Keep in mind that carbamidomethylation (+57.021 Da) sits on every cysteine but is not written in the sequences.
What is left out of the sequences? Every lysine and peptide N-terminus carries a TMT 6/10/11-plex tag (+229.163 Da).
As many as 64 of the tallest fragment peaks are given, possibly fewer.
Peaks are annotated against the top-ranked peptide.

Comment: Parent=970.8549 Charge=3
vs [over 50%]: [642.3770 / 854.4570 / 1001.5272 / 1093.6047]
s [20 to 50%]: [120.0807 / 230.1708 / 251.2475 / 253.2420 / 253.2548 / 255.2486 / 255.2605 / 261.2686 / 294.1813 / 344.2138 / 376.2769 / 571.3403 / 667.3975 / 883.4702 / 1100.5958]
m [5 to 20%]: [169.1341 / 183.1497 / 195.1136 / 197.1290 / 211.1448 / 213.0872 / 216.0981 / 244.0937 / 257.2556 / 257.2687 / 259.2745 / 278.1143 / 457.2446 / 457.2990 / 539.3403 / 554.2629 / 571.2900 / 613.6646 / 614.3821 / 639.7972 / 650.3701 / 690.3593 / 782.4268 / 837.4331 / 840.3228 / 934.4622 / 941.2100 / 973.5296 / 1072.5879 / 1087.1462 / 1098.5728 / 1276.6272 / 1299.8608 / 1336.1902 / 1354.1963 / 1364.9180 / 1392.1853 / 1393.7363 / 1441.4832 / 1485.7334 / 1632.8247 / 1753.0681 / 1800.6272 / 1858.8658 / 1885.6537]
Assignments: 120.0807 = immonium F, 169.1341 = VP-CO internal, 183.1497 = PI-CO internal, 195.1136 = PP internal, 197.1290 = VP internal, 211.1448 = PI internal, 213.0872 = PD internal, 216.0981 = DQ-CO internal, 230.1708 = intact tag, 244.0937 = DQ internal, 278.1143 = YN internal, 294.1813 = VPP internal, 344.2138 = b1+, 376.2769 = y1+, 457.2446 = PPVY internal, 457.2990 = b2+, 539.3403 = y2+, 571.2900 = PPVYN internal, 571.3403 = b3+, 614.3821 = a4+, 642.3770 = b4+, 650.3701 = y3-NH3+, 667.3975 = y3+, 782.4268 = y4+, 837.4331 = b6-NH3+, 854.4570 = b6+, 883.4702 = y5+, 973.5296 = a7+, 1001.5272 = b7+, 1093.6047 = y7+, 1100.5958 = b8+
Putative peptide: NLNAPDFVPPVYNFPITDQYK (confidence 99%)
Modifications: only the fixed ones | Calculated mass: 2909.5369 Da | Precursor error: +2.0 ppm | Intensity explained: 64% | Cleavages seen: 13 of 20 | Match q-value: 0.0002

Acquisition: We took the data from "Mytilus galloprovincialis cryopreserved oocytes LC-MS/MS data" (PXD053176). Source species: Mytilus galloprovincialis. Recorded for this sample: material: oocytes; multiplexed conditions: seawater control, DMSO 1.5 M, ethylene glycol 1.5 M, each cryoprotectant with flash freezing or monitored slow freezing; fraction: 6. Protein cleavage by trypsin. MS instrument: LTQ Orbitrap Elite.